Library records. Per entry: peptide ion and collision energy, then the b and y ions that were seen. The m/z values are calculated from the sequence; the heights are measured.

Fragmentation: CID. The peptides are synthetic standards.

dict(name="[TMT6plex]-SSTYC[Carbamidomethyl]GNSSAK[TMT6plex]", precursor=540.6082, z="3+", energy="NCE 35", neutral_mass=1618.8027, data=[
    (368.214, 2, "y5^2"),
    (376.276, 47, "y1"),
    (396.724, 9, "y6^2"),
    (404.234, 5, "b2"),
    (447.313, 64, "y2"),
    (476.740, 43, "y7^2"),
    (505.282, 10, "b3"),
    (534.345, 100, "y3"),
    (558.271, 3, "y8^2"),
    (608.795, 3, "y9^2"),
    (621.377, 53, "y4"),
    (652.311, 3, "y10^2"),
    (668.345, 21, "b4"),
    (735.420, 10, "y5"),
    (792.441, 9, "y6"),
    (828.376, 5, "b5"),
    (885.397, 5, "b6"),
    (952.472, 3, "y7")
])

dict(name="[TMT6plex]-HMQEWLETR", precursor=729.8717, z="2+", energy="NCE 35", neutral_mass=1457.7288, data=[
    (259.650, 5, "y4^2"),
    (276.167, 60, "y2"),
    (367.229, 28, "b1"),
    (378.189, 4, "b4^2"),
    (405.209, 5, "y3"),
    (471.229, 20, "b5^2"),
    (498.270, 20, "b2"),
    (518.293, 9, "y4"),
    (527.771, 12, "b6^2"),
    (592.292, 8, "b7^2"),
    (626.328, 23, "b3"),
    (642.816, 12, "b8^2"),
    (704.373, 55, "y5"),
    (755.371, 53, "b4"),
    (833.415, 14, "y6"),
    (941.450, 28, "b5"),
    (961.474, 28, "y7"),
    (1054.534, 31, "b6"),
    (1092.514, 63, "y8"),
    (1183.577, 100, "b7"),
    (1284.624, 17, "b8")
])

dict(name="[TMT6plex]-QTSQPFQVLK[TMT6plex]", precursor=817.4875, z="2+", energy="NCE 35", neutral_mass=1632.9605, data=[
    (358.229, 18, "b1"),
    (376.276, 33, "y1"),
    (459.276, 15, "b2"),
    (489.360, 31, "y2"),
    (544.837, 2, "y7^2"),
    (546.308, 16, "b3"),
    (588.428, 19, "y3"),
    (638.877, 2, "y9^2"),
    (674.367, 62, "b4"),
    (716.487, 12, "y4"),
    (771.420, 4, "b5"),
    (863.555, 6, "y5"),
    (918.488, 11, "b6"),
    (960.608, 100, "y6"),
    (1046.547, 18, "b7"),
    (1088.667, 8, "y7"),
    (1145.615, 27, "b8"),
    (1175.699, 19, "y8"),
    (1258.699, 22, "b9"),
    (1276.746, 26, "y9")
])

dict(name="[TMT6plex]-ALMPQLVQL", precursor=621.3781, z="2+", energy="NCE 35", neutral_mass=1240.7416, data=[
    (260.160, 31, "y2"),
    (359.229, 7, "y3"),
    (472.313, 2, "y4"),
    (545.332, 29, "b3"),
    (697.424, 21, "y6"),
    (770.443, 14, "b5"),
    (883.527, 31, "b6"),
    (982.596, 100, "b7")
])

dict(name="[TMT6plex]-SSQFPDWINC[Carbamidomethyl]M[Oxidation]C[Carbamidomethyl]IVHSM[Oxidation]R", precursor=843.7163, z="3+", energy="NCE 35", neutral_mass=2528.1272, data=[
    (409.186, 12, "y3"),
    (532.293, 19, "b3"),
    (533.236, 6, "y8^2"),
    (546.245, 38, "y4"),
    (613.251, 6, "y9^2"),
    (645.314, 25, "y5"),
    (670.272, 19, "y10^2"),
    (679.361, 81, "b4"),
    (726.814, 6, "y11^2"),
    (758.398, 19, "y6"),
    (776.414, 6, "b5"),
    (819.854, 31, "y12^2"),
    (891.441, 100, "b6"),
    (918.428, 19, "y7"),
    (925.894, 12, "y14^2"),
    (1060.981, 38, "b15^2"),
    (1063.457, 6, "y16^2"),
    (1065.464, 6, "y8"),
    (1077.520, 56, "b7"),
    (1104.497, 12, "b16^2"),
    (1178.015, 12, "b17^2"),
    (1190.604, 50, "b8"),
    (1225.495, 6, "y9"),
    (1304.647, 12, "b9"),
    (1339.537, 12, "y10"),
    (1464.678, 6, "b10")
])

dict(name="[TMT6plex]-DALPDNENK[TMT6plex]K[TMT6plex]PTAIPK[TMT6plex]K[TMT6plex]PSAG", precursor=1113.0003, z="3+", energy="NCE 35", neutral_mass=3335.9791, data=[
    (345.197, 16, "b1"),
    (416.234, 15, "b2"),
    (529.318, 31, "b3"),
    (571.869, 19, "y7^2"),
    (626.371, 3, "b4"),
    (628.411, 2, "y8^2"),
    (663.929, 3, "y9^2"),
    (688.419, 10, "y5"),
    (714.453, 7, "y10^2"),
    (728.396, 3, "b9^2"),
    (741.398, 37, "b5"),
    (762.979, 12, "y11^2"),
    (855.441, 7, "b6"),
    (907.025, 35, "b10^2"),
    (941.608, 36, "y12^2"),
    (955.551, 10, "b11^2"),
    (984.484, 16, "b7"),
    (1006.075, 10, "b12^2"),
    (1041.594, 38, "b13^2"),
    (1045.677, 6, "y6"),
    (1098.526, 22, "b8"),
    (1120.237, 4, "y13^2"),
    (1142.730, 100, "y7"),
    (1146.662, 2, "b15^2"),
    (1177.259, 13, "y14^2"),
    (1241.780, 2, "y15^2"),
    (1255.814, 11, "y8"),
    (1298.801, 99, "y16^2"),
    (1325.291, 7, "b16^2"),
    (1326.851, 15, "y9"),
    (1356.315, 4, "y17^2"),
    (1404.841, 76, "y18^2"),
    (1427.899, 2, "y10"),
    (1455.784, 8, "b9"),
    (1461.383, 6, "y19^2"),
    (1496.902, 17, "y20^2"),
    (1503.920, 3, "b17^2"),
    (1524.951, 35, "y11"),
    (1595.962, 2, "b19^2"),
    (1813.042, 5, "b10"),
    (1882.209, 4, "y12")
])

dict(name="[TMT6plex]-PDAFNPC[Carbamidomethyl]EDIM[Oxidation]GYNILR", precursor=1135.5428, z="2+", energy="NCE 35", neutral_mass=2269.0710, data=[
    (442.250, 86, "b2"),
    (513.287, 14, "b3"),
    (660.355, 29, "b4"),
    (774.398, 100, "b5"),
    (995.534, 57, "y8"),
    (1160.524, 14, "b8"),
    (1275.551, 100, "b9"),
    (1388.635, 14, "b10"),
    (1496.687, 43, "y12"),
    (1610.730, 14, "y13"),
    (1828.836, 29, "y15")
])

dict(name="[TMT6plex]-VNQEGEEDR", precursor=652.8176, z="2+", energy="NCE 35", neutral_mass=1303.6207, data=[
    (290.146, 44, "y2"),
    (303.130, 1, "y5^2"),
    (329.239, 24, "b1"),
    (367.651, 5, "y6^2"),
    (419.188, 29, "y3"),
    (431.680, 3, "y7^2"),
    (443.282, 27, "b2"),
    (488.702, 6, "y8^2"),
    (548.231, 14, "y4"),
    (571.340, 42, "b3"),
    (605.253, 97, "y5"),
    (700.383, 81, "b4"),
    (734.295, 13, "y6"),
    (757.404, 10, "b5"),
    (862.354, 14, "y7"),
    (886.447, 60, "b6"),
    (976.397, 44, "y8"),
    (1015.489, 73, "b7"),
    (1130.516, 100, "b8")
])

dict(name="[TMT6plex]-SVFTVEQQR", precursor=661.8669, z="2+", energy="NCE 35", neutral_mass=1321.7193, data=[
    (303.178, 6, "y2"),
    (317.202, 43, "b1"),
    (330.177, 1, "y5^2"),
    (380.701, 1, "y6^2"),
    (416.271, 46, "b2"),
    (431.236, 68, "y3"),
    (560.279, 16, "y4"),
    (563.339, 51, "b3"),
    (664.387, 12, "b4"),
    (760.395, 46, "y6"),
    (763.455, 56, "b5"),
    (892.498, 100, "b6"),
    (907.463, 57, "y7"),
    (1006.532, 31, "y8"),
    (1020.556, 30, "b7"),
    (1148.615, 24, "b8")
])

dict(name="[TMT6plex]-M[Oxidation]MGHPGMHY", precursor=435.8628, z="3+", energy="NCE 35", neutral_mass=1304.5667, data=[
    (182.081, 24, "y1"),
    (302.631, 62, "y5^2"),
    (319.140, 18, "y2"),
    (351.667, 74, "b4^2"),
    (371.160, 2, "y6^2"),
    (377.206, 3, "b1"),
    (399.671, 1, "y7^2"),
    (400.193, 3, "b5^2"),
    (428.704, 7, "b6^2"),
    (450.181, 2, "y3"),
    (494.224, 46, "b7^2"),
    (507.202, 7, "y4"),
    (508.246, 8, "b2"),
    (562.754, 100, "b8^2"),
    (565.268, 16, "b3"),
    (604.255, 75, "y5"),
    (702.326, 21, "b4"),
    (987.441, 1, "b7")
])

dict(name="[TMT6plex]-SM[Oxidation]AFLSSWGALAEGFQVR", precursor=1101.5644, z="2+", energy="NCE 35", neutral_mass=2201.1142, data=[
    (317.202, 3, "b1"),
    (402.246, 6, "y3"),
    (464.238, 2, "b2"),
    (524.283, 1, "y10^2"),
    (535.275, 8, "b3"),
    (549.314, 2, "y4"),
    (606.336, 75, "y5"),
    (617.322, 5, "y11^2"),
    (682.343, 28, "b4"),
    (704.354, 3, "y13^2"),
    (735.378, 29, "y6"),
    (795.427, 28, "b5"),
    (806.416, 39, "y7"),
    (882.459, 15, "b6"),
    (919.500, 31, "y8"),
    (943.467, 2, "y17^2"),
    (969.491, 16, "b7"),
    (990.537, 17, "y9"),
    (1047.558, 100, "y10"),
    (1155.571, 13, "b8"),
    (1212.592, 10, "b9"),
    (1233.637, 45, "y11"),
    (1283.629, 20, "b10"),
    (1320.670, 49, "y12"),
    (1396.713, 17, "b11"),
    (1407.702, 97, "y13"),
    (1467.750, 16, "b12"),
    (1520.786, 39, "y14"),
    (1596.793, 30, "b13"),
    (1653.814, 2, "b14"),
    (1667.854, 26, "y15"),
    (1738.891, 17, "y16"),
    (1800.883, 2, "b15"),
    (1885.927, 2, "y17"),
    (1928.941, 5, "b16")
])

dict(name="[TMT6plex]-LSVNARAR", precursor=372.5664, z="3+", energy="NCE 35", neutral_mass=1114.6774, data=[
    (175.119, 45, "y1"),
    (201.632, 8, "y3^2"),
    (237.151, 17, "y4^2"),
    (246.156, 35, "y2"),
    (294.172, 74, "y5^2"),
    (343.254, 32, "b1"),
    (387.222, 38, "y7^2"),
    (402.257, 8, "y3"),
    (430.286, 100, "b2"),
    (435.772, 79, "b6^2"),
    (471.290, 36, "b7^2"),
    (473.294, 14, "y4"),
    (529.355, 56, "b3"),
    (587.337, 8, "y5"),
    (643.398, 20, "b4"),
    (686.406, 6, "y6"),
    (714.435, 6, "b5"),
    (773.438, 3, "y7")
])

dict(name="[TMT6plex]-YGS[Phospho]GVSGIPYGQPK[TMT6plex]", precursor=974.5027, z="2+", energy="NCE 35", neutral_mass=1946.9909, data=[
    (376.276, 18, "y1"),
    (393.234, 3, "b1"),
    (450.255, 3, "b2"),
    (473.328, 35, "y2"),
    (588.335, 2, "y9^2"),
    (601.387, 5, "y3"),
    (617.253, 4, "b3"),
    (658.409, 12, "y4"),
    (674.275, 2, "b4"),
    (749.879, 1, "y12^2"),
    (773.343, 12, "b5"),
    (778.390, 1, "y13^2"),
    (821.472, 4, "y5"),
    (860.375, 6, "b6"),
    (917.397, 15, "b7"),
    (918.525, 100, "y6"),
    (1030.481, 38, "b8"),
    (1031.609, 15, "y7"),
    (1088.630, 10, "y8"),
    (1127.534, 1, "b9"),
    (1175.662, 13, "y9"),
    (1274.731, 3, "y10"),
    (1290.597, 6, "b10"),
    (1331.752, 19, "y11"),
    (1347.618, 2, "b11"),
    (1475.677, 12, "b12"),
    (1555.772, 1, "y13"),
    (1572.730, 5, "b13")
])

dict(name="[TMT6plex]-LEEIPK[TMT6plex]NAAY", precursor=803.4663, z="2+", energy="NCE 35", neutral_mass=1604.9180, data=[
    (343.254, 11, "b1"),
    (472.297, 17, "b2"),
    (584.871, 11, "b6^2"),
    (601.339, 50, "b3"),
    (632.343, 1, "y9^2"),
    (641.892, 31, "b7^2"),
    (677.411, 31, "b8^2"),
    (712.929, 100, "b9^2"),
    (714.424, 56, "b4"),
    (795.456, 15, "y5"),
    (892.509, 74, "y6"),
    (1005.593, 19, "y7"),
    (1134.636, 12, "y8"),
    (1263.678, 15, "y9")
])